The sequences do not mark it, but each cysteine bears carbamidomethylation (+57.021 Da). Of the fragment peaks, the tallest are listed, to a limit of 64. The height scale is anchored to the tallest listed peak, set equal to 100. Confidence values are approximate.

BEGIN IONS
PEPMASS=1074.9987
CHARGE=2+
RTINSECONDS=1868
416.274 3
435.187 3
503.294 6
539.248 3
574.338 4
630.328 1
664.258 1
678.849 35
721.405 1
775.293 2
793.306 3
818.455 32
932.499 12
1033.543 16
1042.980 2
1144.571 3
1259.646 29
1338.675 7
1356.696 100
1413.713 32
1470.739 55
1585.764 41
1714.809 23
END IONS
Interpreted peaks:
503.294 y_5
574.338 y_6
721.405 y_7
818.455 y_8
932.499 y_9
1033.543 y_10
1259.646 y_12
630.328 y_12^2
1356.696 y_13
678.849 y_13^2
1413.713 y_14
1470.739 y_15
1585.764 y_16
1714.809 y_17
435.187 b_4
793.306 b_8
1144.571 y_11-H2O
1338.675 y_13-H2O
775.293 b_8-H2O
539.248 PPETN internal
Likeliest peptide: AAYEEN[+0.9840]GGPPETNPFASGAIR
Estimated probability: 99%
PTMs: deamidation on N6
Mass error: +3.2 ppm
Matched intensity: 98%
Cleavages seen: 12 of 20
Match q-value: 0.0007
Neutral mass: 2147.983 Da

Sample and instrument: Sample from Arabidopsis thaliana. Protease: trypsin. The measurements were made on Q Exactive.